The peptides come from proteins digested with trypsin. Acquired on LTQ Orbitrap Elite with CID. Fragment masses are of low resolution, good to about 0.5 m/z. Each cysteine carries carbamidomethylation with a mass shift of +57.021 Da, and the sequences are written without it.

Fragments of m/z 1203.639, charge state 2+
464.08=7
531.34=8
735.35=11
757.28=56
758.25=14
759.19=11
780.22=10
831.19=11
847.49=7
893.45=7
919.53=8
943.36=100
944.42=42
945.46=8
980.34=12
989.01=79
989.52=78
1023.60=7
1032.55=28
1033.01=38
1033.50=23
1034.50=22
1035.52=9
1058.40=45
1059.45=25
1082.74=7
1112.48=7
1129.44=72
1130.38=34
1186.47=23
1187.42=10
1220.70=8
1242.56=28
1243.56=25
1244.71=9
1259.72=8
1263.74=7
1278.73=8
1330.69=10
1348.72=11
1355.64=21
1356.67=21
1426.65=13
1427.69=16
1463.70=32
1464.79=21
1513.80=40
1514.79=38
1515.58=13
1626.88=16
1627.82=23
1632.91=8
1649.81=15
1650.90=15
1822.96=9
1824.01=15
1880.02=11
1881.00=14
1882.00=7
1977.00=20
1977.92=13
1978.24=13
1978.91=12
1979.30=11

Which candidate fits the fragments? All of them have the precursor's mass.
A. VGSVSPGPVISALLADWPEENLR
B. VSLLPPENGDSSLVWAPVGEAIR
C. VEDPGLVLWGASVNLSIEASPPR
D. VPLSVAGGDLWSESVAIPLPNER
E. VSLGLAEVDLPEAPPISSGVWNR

VGSVSPGPVISALLADWPEENLR (A). Matched b and y ions: 21 for A, 0 for B, 2 for C, 0 for D and 1 for E.

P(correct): 0.99
Explained peaks:
* 531.34 = y4
* 757.28 = y6
* 943.36 = y7
* 1058.40 = y8
* 1129.44 = y9
* 1242.56 = y10
* 1355.64 = y11
* 1426.65 = y12
* 1513.80 = y13
* 1626.88 = y14
* 1822.96 = y16
* 1880.02 = y17
* 1977.00 = y18
* 989.01 = y18++
* 1033.01 = y19++
* 780.22 = b9
* 893.45 = b10
* 1348.72 = b15
* 1463.70 = b16
* 1649.81 = b17
* 1112.48 = y9-NH3
* 1259.72 = b14-H2O
* 1330.69 = b15-H2O
* 1632.91 = b17-NH3
* 758.25 = y6 isotope
* 944.42 = y7 isotope
* 1059.45 = y8 isotope
* 1130.38 = y9 isotope
* 1243.56 = y10 isotope
* 1356.67 = y11 isotope
* 1464.79 = b16 isotope
* 1514.79 = y13 isotope
* 1650.90 = b17 isotope
* 1881.00 = y17 isotope
* 1977.92 = y18 isotope